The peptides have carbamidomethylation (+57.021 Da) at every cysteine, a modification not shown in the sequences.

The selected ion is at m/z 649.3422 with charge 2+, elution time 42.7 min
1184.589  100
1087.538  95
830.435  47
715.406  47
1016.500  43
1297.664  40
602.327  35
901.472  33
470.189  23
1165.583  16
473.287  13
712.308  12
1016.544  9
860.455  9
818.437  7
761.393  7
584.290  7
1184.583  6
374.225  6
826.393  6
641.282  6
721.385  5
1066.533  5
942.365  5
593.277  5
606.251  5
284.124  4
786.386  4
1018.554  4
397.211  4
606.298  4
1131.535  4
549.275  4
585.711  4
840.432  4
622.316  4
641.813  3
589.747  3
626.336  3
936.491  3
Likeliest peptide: LPADADLEVQAR 99%
Modifications: none
Explained intensity: 70%
Backbone bonds with an ion: 8 of 11
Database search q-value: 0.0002
Source protein: Complement component c3b, tandem duplicate 2 (LOC116065646, A0A8C9XMR8)
Precursor neutral mass: 1296.670 Da
Fragment assignments: y11 1184.589 | y10 1087.538 | y7 830.435 | y6 715.406 | y9 1016.500 | y5 602.327 | y8 901.472 | int PADAD 470.189 | y4 473.287 | y11-NH3++ 584.290 | int PAD 284.124 | b4 397.211

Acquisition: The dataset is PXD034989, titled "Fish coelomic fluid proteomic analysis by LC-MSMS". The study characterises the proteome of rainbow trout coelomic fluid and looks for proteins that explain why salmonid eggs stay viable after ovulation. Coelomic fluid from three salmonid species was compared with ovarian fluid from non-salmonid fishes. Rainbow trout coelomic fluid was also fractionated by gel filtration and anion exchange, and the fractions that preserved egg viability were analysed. Enzyme: trypsin. Recorded on timsTOF Pro.